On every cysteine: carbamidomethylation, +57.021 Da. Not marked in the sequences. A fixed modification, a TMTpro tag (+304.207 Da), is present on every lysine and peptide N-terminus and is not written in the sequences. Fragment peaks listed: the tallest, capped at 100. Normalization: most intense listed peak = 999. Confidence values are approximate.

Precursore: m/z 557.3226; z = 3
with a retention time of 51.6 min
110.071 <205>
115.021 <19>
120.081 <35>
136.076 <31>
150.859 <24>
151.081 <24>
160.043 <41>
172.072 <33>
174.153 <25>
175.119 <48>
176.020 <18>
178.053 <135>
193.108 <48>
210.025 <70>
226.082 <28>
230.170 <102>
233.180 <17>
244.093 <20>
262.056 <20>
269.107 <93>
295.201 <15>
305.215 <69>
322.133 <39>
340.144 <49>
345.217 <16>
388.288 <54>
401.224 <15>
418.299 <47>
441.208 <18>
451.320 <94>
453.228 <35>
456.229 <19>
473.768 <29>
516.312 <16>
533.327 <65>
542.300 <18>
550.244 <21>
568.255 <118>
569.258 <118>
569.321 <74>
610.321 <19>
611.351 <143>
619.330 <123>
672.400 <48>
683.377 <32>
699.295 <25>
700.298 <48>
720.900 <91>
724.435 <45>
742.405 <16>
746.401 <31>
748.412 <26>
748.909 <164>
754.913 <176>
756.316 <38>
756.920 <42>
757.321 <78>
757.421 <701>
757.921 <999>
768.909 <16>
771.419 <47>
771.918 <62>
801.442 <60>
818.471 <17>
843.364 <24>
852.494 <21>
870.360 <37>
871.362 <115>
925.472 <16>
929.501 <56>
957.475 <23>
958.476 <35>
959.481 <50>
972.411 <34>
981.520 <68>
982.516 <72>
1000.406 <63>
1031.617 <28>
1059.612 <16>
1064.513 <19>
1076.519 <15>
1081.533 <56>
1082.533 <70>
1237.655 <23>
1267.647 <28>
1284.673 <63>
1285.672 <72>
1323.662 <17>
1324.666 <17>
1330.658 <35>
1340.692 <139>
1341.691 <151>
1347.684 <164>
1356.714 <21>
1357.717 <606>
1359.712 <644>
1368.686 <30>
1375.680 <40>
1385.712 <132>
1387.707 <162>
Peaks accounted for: 305.215 = tag ion, 345.217 = b3(2+), 401.224 = b4-NH3(2+), 418.299 = b1, 451.320 = y1, 473.768 = b5(2+), 533.327 = b2, 569.321 = y6(2+), 610.321 = b7(2+), 611.351 = y2, 672.400 = b3-NH3, 724.435 = y3, 801.442 = b4-NH3, 818.471 = b4, 852.494 = y4, 929.501 = b5-NH3, 1031.617 = a6, 1059.612 = b6
Proposed peptide: IDREQICK - probable
Modifications: only the fixed ones
Chemical formula: C59[13C]14H126N16[15N]4O21S
Mass error: -1.1 ppm
Share of listed intensity explained: 11%
Backbone bonds with an ion: 7 of 7
Residues whose order the peaks leave open: none

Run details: Species listed for the study: Acyrthosiphon pisum and Mus musculus. Conditions of this sample: material: tissue membrane protein fraction (pooled TMT mix of six tissues); tmt channels: kidney, heart, brain, liver, brown adipose tissue, white adipose tissue (2 replicates each), tissue mixture; extract: SDC-ACE enriched de-palmitoylated peptides; method: TMTpro labelling, high pH RP fractionation, Orbitrap Exploris 480, HCD; fraction: high pH fraction 04. Peptides were generated by digestion with trypsin. Ions fragmented via HCD.